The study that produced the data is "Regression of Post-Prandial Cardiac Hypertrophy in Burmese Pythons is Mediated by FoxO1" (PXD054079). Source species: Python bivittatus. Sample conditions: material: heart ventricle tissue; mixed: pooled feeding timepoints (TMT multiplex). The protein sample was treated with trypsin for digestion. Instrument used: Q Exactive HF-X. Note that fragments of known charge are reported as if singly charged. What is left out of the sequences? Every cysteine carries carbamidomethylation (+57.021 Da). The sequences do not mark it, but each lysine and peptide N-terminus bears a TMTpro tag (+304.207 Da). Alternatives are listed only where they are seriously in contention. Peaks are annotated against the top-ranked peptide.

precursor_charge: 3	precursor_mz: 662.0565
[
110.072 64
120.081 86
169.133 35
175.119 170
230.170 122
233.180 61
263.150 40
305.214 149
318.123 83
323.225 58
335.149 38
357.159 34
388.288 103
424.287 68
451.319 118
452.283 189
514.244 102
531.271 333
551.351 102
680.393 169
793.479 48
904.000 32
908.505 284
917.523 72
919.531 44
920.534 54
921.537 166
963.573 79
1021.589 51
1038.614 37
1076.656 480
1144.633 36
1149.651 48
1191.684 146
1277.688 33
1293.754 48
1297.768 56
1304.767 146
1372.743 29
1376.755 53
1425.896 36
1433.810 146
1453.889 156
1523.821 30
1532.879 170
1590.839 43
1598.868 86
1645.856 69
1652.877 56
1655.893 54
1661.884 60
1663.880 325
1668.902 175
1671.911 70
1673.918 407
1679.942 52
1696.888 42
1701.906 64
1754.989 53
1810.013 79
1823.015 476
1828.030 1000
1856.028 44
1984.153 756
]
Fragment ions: 175.119 (y1+ +R) | 335.149 (y2+ +C) | 531.271 (y4+ +PV) | 963.573 (y5+ +K) | 1076.656 (y6+ +L) | 1191.684 (y7+ +D) | 1304.767 (y8+ +I) | 1433.810 (y9+ +E) | 1532.879 (y10+ +V) | 452.283 (b1+ +F) | 551.351 (b2+ +V) | 680.393 (b3+ +E) | 793.479 (b4+ +I) | 908.505 (b5+ +D) | 1021.589 (b6+ +L) | 1453.889 (b7+ +K) | 318.123 (y2-NH3+) | 514.244 (y4-NH3+) | 424.287 (a1+) | 1425.896 (a7+) | 1984.153 (precursor+) | 357.159 (internal PVC) | 120.081 (imm. F) | 305.214 (tag ion)
Proposed sequence: FVEIDLKPVCR (prob. 99%)
PTMs: only the fixed ones
Molecular formula: C78[13C]14H152N18[15N]4O23S
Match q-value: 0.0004
Species: Python bivittatus
Observed mass: 1983.148 Da
Residues whose order the peaks leave open: P8-V9